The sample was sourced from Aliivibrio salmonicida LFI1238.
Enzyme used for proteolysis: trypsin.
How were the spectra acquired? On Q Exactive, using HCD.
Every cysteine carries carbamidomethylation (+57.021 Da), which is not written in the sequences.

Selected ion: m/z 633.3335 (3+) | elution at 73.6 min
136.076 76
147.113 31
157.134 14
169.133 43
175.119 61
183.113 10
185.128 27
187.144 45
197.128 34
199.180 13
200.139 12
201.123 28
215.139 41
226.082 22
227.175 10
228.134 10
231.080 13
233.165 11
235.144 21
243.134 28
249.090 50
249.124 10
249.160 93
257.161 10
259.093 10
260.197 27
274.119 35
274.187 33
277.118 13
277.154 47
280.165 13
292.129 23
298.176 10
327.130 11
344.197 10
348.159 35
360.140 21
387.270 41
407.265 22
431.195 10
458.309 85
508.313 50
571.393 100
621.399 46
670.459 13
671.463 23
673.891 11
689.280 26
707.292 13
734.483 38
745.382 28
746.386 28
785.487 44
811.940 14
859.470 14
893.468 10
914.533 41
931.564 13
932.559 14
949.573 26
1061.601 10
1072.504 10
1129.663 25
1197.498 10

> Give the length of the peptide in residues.
It has 16 residues.

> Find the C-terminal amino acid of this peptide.
It is lysine (K).

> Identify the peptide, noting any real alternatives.
M(ox)TVTEEIENTLLTFIK
Estimated confidence: 0.99
Alternatives: none close

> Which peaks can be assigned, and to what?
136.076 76 ?
147.113 31 y1
157.134 14 ?
169.133 43 ?
175.119 61 ?
183.113 10 ?
185.128 27 ?
187.144 45 ?
197.128 34 ?
199.180 13 ?
200.139 12 ?
201.123 28 ?
215.139 41 ?
226.082 22 ?
227.175 10 ?
228.134 10 ?
231.080 13 b2-H2O
233.165 11 ?
235.144 21 ?
243.134 28 ?
249.090 50 b2
249.124 10 ?
249.160 93 ?
257.161 10 ?
259.093 10 ?
260.197 27 y2
274.119 35 ?
274.187 33 ?
277.118 13 ?
277.154 47 ?
280.165 13 ?
292.129 23 ?
298.176 10 ?
327.130 11 ?
344.197 10 ?
348.159 35 b3
360.140 21 int. TEE
387.270 41 ?
407.265 22 y3
431.195 10 b4-H2O
458.309 85 ?
508.313 50 y4
571.393 100 ?
621.399 46 y5
670.459 13 ?
671.463 23 ?
673.891 11 ?
689.280 26 b6-H2O
707.292 13 b6
734.483 38 y6
745.382 28 ?
746.386 28 ?
785.487 44 ?
811.940 14 ?
859.470 14 ?
893.468 10 ?
914.533 41 ?
931.564 13 y8-H2O
932.559 14 y8-H2O 13C
949.573 26 y8
1061.601 10 ?
1072.504 10 ?
1129.663 25 ?
1197.498 10 ?

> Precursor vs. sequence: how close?
The computed m/z is 633.3324; the error is therefore +1.7 ppm.

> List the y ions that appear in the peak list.
y1, y2, y3, y4, y5, y6 and y8.